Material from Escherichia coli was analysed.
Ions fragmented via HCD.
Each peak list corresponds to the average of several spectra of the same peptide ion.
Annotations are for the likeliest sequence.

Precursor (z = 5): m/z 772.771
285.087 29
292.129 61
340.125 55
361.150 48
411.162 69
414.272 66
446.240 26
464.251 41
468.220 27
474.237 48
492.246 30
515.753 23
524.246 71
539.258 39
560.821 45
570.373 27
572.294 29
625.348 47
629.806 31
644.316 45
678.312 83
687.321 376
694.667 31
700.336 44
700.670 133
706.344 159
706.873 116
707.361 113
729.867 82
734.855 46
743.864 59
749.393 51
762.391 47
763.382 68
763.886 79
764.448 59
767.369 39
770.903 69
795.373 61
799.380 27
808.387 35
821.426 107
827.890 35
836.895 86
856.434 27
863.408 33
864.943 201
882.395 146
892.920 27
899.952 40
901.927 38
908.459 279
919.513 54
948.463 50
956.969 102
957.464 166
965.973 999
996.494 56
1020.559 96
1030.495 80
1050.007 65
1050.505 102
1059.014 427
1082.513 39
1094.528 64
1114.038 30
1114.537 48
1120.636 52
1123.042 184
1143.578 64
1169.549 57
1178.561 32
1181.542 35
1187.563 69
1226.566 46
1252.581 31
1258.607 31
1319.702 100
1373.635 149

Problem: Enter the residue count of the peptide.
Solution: 37 amino acid residues.

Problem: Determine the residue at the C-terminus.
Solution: Lysine, K.

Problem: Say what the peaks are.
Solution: y_4 (414.27), y_5 (570.37), y_7 (764.45), y_11 (1120.64), y_11++ (560.82), y_12++ (625.35), y_13++ (706.87), y_14++ (770.90), y_15++ (821.43), y_16++ (864.94), y_17++ (908.46), y_18++ (965.97), y_18+++ (644.32), y_19++ (1059.01), y_19+++ (706.34), y_20++ (1094.53), y_21++ (1123.04), y_22++ (1187.56), b_3 (292.13), b_5 (492.25), b_11 (1030.50), b_11++ (515.75), b_12 (1143.58), b_12++ (572.29), b_13 (1258.61), b_13++ (629.81), b_14 (1373.64), b_14++ (687.32), b_15++ (743.86), b_16++ (808.39), b_17++ (836.90), y_14-NH3++ (762.39), y_16-NH3++ (856.43), y_17-NH3++ (899.95), y_18-H2O++ (956.97), y_18-NH3++ (957.46), y_19-H2O++ (1050.01), y_19-NH3++ (1050.51), y_21-H2O++ (1114.04), y_21-NH3++ (1114.54), y_22-H2O++ (1178.56), b_4-H2O (361.15), b_5-H2O (474.24), b_14-H2O++ (678.31), b_15-H2O++ (734.86), b_16-H2O++ (799.38), b_17-H2O++ (827.89), b_18-H2O++ (863.41), a_5 (464.25)

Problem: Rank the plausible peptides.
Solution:
- FGSSISGSHVAIDDIEGAWN[Deamidated]SSTQYEGGNKGHRPAVK: secure

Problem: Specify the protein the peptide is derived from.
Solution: Glutamine synthetase (glnA, P0A9C5), residues 141 to 177.

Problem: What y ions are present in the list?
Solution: y4, y5, y7, y11, y12, y13, y14, y15, y16, y17, y18, y19, y20, y21 and y22.

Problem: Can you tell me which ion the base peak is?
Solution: The peak at m/z 965.973 is assigned to y_18++, which represents the last 18 residues (NSSTQYEGGNKGHRPAVK), charge 2+.

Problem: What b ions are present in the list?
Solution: b3, b5, b11, b12, b13, b14, b15, b16 and b17.